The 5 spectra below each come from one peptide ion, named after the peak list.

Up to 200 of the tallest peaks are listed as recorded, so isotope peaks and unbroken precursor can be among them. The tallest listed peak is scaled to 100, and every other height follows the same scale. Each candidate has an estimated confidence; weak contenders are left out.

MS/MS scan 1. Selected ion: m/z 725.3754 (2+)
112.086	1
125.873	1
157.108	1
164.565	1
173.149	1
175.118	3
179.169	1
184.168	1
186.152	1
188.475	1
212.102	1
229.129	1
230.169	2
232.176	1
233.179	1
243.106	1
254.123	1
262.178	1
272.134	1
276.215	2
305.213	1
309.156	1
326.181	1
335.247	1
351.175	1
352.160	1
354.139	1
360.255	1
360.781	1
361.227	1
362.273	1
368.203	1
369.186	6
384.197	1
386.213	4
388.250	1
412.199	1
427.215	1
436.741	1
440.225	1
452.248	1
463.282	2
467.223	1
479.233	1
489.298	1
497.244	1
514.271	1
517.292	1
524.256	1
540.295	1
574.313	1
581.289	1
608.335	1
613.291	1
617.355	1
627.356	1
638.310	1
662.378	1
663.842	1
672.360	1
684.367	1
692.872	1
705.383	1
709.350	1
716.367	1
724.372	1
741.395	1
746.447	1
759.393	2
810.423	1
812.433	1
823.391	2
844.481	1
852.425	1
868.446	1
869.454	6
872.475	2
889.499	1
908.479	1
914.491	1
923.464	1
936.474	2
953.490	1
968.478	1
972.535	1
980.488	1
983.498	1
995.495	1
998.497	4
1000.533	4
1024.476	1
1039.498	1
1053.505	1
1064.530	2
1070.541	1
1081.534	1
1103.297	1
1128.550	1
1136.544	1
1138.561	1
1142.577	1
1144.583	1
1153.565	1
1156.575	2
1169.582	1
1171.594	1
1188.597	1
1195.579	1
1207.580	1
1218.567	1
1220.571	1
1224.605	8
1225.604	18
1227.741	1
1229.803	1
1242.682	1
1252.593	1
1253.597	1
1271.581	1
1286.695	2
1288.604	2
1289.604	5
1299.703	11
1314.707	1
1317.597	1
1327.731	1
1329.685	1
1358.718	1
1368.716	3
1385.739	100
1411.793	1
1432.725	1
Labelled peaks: 369.19 = y3-NH3, 869.45 = y8, 1000.53 = b7-CH4SO, 386.21 = y3, 998.50 = y9, 175.12 = y1, 759.39 = b5-CH4SO, 1064.53 = b7, 872.48 = b6-CH4SO, 823.39 = b5, 936.47 = b6, 517.29 = b2-CH4SO, 514.27 = y4, 272.13 = y2-NH3, 305.21 = cleaved tag, 452.25 = b1, 812.43 = y7, 741.40 = y6, 581.29 = b2, 627.36 = y5, 709.35 = b4, 497.24 = y4-NH3, 980.49 = y9-H2O, 716.37 = precursor-H2O(2+), 574.31 = b3-CH4SO, 638.31 = b3, 852.43 = y8-NH3, 112.09 = imm(R-NH3), 908.48 = a6, 157.11 = y1-H2O, 368.20 = y3-H2O
Potential peptides:
* [TMTpro]-M[Oxidation]EGANIQPNR, 0.90
Share of listed intensity explained: 21% | Backbone bonds with an ion: 8 of 9 | Observed mass: 1448.736 Da

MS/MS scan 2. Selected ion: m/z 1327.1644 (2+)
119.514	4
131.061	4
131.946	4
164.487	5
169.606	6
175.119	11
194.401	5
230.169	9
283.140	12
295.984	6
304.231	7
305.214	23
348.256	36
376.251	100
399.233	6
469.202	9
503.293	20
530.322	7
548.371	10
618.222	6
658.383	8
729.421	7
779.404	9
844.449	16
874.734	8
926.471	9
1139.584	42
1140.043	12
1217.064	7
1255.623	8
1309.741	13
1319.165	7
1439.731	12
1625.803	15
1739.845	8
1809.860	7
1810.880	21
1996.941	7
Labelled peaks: 376.25 = b1, 1139.58 = y9, 348.26 = a1, 305.21 = cleaved tag, 503.29 = y4, 844.45 = b6, 283.14 = int(PGQ), 175.12 = y1, 469.20 = int(PGQAD), 926.47 = y7, 779.40 = y6, 658.38 = b4, 1809.86 = y16, 729.42 = b5, 530.32 = b3, 399.23 = y3-NH3
Potential peptides:
* [TMTpro]-APGQADANGEALDNVFFESLQR, 0.90
Share of listed intensity explained: 64% | Backbone bonds with an ion: 10 of 21 | Observed mass: 2652.314 Da

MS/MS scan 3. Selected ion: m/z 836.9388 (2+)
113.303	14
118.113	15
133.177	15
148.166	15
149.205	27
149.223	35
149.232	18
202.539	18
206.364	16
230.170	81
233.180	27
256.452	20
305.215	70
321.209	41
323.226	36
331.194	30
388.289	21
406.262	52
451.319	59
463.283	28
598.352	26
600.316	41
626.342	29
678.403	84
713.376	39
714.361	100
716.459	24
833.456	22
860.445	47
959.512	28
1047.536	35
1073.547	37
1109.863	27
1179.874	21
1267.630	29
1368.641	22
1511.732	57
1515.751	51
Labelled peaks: 714.36 = y3, 305.22 = cleaved tag, 451.32 = y1, 406.26 = b1, 860.45 = b5, 600.32 = y2, 713.38 = b4, 1073.55 = b7, 1047.54 = y6, 626.34 = b3, 959.51 = b6, 463.28 = b2, 598.35 = a3
Potential peptides:
* [+304.2071]-TGYSFVNC[+45.9877]K[+304.2071], 0.90
Observed mass: 1671.863 Da

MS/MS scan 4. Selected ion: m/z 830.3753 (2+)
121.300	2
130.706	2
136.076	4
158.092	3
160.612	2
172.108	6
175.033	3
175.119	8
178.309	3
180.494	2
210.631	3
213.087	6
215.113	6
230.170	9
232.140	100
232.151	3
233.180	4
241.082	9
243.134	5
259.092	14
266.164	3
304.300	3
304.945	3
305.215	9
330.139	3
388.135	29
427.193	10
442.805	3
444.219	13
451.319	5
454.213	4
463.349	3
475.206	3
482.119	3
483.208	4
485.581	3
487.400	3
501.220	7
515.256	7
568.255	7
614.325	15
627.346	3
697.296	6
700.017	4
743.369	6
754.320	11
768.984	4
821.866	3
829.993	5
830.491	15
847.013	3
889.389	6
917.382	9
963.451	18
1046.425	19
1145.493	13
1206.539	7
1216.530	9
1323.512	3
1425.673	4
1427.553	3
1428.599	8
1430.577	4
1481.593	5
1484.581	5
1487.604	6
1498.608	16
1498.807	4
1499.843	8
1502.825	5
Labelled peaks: 232.14 = y2, 1046.43 = b6, 963.45 = y9, 614.33 = y6, 444.22 = y4, 1145.49 = b7, 754.32 = b4, 427.19 = y4-NH3, 1216.53 = b8, 305.22 = cleaved tag, 917.38 = b5, 175.12 = y1, 1428.60 = b10, 1206.54 = y11, 515.26 = y5, 568.26 = b2, 697.30 = b3, 743.37 = y7, 889.39 = a5, 215.11 = y2-NH3, 213.09 = int(PD), 136.08 = imm(Y), 454.21 = b1, 330.14 = y3-NH3, 821.87 = precursor-NH3(2+), 158.09 = y1-NH3
Potential peptides:
* [+304.2071]-C[+45.9877]NEGYEVAPDGR, 0.90
Observed mass: 1658.736 Da

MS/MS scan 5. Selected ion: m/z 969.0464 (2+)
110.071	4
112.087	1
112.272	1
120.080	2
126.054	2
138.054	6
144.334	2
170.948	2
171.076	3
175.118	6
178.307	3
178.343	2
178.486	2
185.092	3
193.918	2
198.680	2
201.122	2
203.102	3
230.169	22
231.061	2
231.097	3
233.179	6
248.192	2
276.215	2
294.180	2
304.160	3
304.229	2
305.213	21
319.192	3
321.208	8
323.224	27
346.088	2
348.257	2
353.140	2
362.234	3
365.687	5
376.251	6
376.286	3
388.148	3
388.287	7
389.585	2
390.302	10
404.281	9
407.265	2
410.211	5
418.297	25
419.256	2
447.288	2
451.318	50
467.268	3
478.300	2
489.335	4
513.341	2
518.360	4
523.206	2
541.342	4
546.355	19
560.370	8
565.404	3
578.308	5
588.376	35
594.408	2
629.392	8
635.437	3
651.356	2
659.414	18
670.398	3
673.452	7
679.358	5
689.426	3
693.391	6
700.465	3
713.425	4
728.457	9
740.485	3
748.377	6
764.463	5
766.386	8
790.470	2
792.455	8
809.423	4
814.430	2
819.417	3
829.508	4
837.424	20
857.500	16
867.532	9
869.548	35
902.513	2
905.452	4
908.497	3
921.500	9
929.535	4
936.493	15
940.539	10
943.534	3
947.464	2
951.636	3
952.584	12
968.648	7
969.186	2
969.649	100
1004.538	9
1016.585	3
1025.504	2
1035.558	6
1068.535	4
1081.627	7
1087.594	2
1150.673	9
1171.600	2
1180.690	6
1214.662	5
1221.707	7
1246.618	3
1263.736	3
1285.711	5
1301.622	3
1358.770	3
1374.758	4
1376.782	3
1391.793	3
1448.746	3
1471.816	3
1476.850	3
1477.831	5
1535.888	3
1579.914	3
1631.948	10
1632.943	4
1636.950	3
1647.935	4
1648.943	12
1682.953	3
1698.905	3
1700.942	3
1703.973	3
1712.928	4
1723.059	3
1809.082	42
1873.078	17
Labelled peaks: 451.32 = y1, 588.38 = y2, 869.55 = y5, 418.30 = b1, 305.21 = cleaved tag, 546.36 = b2, 659.41 = y3, 857.50 = b5-CH4SO, 952.58 = y6-CH4SO, 390.30 = a1, 921.50 = b5, 1004.54 = b6-CH4SO, 728.46 = b4-CH4SO, 792.46 = b4, 629.39 = b3-CH4SO, 1081.63 = y7-CH4SO, 1180.69 = y8-CH4SO, 693.39 = b3, 764.46 = a4, 1285.71 = b9-CH4SO, 1068.54 = b6, 110.07 = imm(H), 518.36 = a2, 1016.59 = y6
Potential peptides:
* [TMTpro]-LQM[Oxidation]VEM[Oxidation]PLAHK[TMTpro], 0.99
Share of listed intensity explained: 34% | Backbone bonds with an ion: 9 of 10 | Observed mass: 1936.078 Da

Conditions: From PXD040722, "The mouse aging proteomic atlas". The specimen is from Mus musculus. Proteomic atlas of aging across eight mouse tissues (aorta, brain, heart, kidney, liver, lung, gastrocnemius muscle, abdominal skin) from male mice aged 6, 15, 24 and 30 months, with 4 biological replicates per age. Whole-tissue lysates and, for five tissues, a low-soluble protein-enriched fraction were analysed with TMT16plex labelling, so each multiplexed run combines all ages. The digest was prepared with trypsin. The mass spectrometer was Orbitrap Fusion Lumos.